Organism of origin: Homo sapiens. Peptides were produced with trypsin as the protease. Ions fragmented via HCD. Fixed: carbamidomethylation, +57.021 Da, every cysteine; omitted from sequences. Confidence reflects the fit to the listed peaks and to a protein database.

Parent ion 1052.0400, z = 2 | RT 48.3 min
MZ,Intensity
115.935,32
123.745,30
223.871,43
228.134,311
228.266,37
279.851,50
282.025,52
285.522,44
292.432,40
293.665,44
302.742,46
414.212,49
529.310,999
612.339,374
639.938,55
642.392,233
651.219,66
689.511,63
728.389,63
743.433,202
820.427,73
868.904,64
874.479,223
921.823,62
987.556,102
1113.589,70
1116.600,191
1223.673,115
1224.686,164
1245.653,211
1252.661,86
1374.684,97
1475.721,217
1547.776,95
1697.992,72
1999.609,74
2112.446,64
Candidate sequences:
1) LNINTATEEELMTLPGVTR as its M+1 isotope, probability 0.85
2) LNIN[Deamidated]TATEEELMTLPGVTR, probability 0.05
The extra dalton could be deamidation or an isotope peak.
Elemental formula: C89H152N24O32S | Theoretical neutral mass: 2101.0725 Da | Explained intensity: 59% | From protein: Endonuclease/exonuclease/phosphatase family domain-containing protein 1 (EEPD1, Q7L9B9) | Protein positions: 40-58 | Organism: Homo sapiens | Order not fixed by the main ion series: L1-N2, I3-A6, P15-R19
Explained peaks (top candidate): [(228.134, "b2"), (529.310, "y5"), (642.392, "y6"), (728.389, "b7"), (743.433, "y7"), (874.479, "y8"), (987.556, "y9"), (1116.600, "y10"), (1245.653, "y11"), (1374.684, "y12"), (1475.721, "y13")]